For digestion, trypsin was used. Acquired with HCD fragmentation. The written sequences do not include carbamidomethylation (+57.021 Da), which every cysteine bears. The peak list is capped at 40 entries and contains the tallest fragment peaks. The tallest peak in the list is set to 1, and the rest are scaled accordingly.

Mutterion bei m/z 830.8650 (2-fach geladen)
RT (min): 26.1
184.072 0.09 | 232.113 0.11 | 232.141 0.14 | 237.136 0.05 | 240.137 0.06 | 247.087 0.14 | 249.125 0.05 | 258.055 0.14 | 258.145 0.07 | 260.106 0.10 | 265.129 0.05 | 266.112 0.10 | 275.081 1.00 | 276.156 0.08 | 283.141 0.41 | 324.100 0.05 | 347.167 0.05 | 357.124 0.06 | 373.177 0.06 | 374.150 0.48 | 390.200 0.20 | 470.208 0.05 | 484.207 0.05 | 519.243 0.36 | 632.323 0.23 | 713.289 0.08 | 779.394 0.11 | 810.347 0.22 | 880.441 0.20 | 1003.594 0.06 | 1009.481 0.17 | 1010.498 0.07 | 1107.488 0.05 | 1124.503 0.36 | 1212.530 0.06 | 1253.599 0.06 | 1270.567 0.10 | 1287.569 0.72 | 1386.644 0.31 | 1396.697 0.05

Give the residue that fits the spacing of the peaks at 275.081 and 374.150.
Spacing 99.069 -> valine (V), residue mass 99.068.

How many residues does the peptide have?
Residues: 13.

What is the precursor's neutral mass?
1659.715 Da = 2 × (m/z − 1.00728).

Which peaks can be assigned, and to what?
y2 at 276.156, y3 at 390.200, y4 at 519.243, y5 at 632.323, y6 at 779.394, y7 at 880.441, y8 at 1009.481, y9 at 1124.503, y10 at 1287.569, y11 at 1386.644, b2 at 275.081, b3 at 374.150, y2-H2O at 258.145, y3-NH3 at 373.177, y9-NH3 at 1107.488, y10-NH3 at 1270.567, b2-NH3 at 258.055, b3-NH3 at 357.124, a2 at 247.087, int(CV-CO) at 232.113, int(TF) at 249.125, int(CV) at 260.106

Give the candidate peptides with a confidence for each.
NCVYDETFIENEK 99%

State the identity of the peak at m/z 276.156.
The ion at m/z 276.156 is y2, corresponding to the last 2 residues (EK), charge 1+.

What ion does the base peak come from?
Peak at m/z 275.081, assigned b2: the first 2 residues (NC), charge 1+.

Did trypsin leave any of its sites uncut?
It has none.

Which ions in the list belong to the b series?
b2 and b3.